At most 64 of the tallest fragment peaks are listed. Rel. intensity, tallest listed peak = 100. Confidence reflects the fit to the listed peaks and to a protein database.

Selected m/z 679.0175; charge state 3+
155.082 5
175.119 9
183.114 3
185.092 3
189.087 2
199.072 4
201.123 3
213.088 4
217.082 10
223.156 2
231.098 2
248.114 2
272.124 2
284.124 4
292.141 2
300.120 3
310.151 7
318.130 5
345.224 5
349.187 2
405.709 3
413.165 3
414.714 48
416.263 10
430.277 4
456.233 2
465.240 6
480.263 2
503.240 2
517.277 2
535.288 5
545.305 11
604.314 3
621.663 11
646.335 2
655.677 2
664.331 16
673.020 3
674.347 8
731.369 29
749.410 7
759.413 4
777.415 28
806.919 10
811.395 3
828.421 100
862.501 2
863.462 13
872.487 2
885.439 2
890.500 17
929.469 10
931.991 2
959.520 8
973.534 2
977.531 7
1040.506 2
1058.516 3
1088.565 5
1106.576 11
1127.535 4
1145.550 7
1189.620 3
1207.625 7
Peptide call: KGYSVELLSETPGEEAGIR
Posterior probability: 0.99
Modified residues: none | Error: +1.8 ppm | Matched intensity: 85% | Cleavages seen: 14 of 18 | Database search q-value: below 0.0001 | Protein match: Peptide chain release factor 2 (prfB, A1B318) | Protein positions: 184-202 | Organism: Paracoccus denitrificans | Precursor neutral mass: 2034.031 Da
Fragment matches: {"internal PG": 155.082, "y(1)": 175.119, "internal LS-H2O": 183.114, "internal SE-CO": 189.087, "internal SE-H2O": 199.072, "internal LS": 201.123, "internal ET-H2O": 213.088, "internal SE": 217.082, "internal ET": 231.098, "internal PGE": 284.124, "internal SET-H2O": 300.120, "internal SET": 318.130, "y(3)": 345.224, "b(3)": 349.187, "y(8)-H2O++": 405.709, "internal PGEE": 413.165, "y(8)++": 414.714, "y(4)": 416.263, "y(9)-H2O++": 456.233, "y(9)++": 465.240, "b(9)-H2O++": 480.263, "b(5)-H2O": 517.277, "b(5)": 535.288, "y(5)": 545.305, "b(11)++": 604.314, "b(6)": 664.331, "precursor-H2O+++": 673.020, "y(6)": 674.347, "y(7)": 731.369, "b(7)": 777.415, "y(8)-NH3": 811.395, "y(8)": 828.421, "a(8)": 862.501, "b(8)-H2O": 872.487, "b(8)": 890.500, "y(9)": 929.469, "b(9)-H2O": 959.520, "b(9)": 977.531, "y(10)-H2O": 1040.506, "y(10)": 1058.516, "b(10)-H2O": 1088.565, "b(10)": 1106.576, "y(11)-H2O": 1127.535, "y(11)": 1145.550, "b(11)-H2O": 1189.620, "b(11)": 1207.625}

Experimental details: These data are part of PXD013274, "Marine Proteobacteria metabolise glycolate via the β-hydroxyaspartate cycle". Source species: Paracoccus denitrificans PD1222. The digesting enzyme was trypsin. Acquisition instrument: Q Exactive.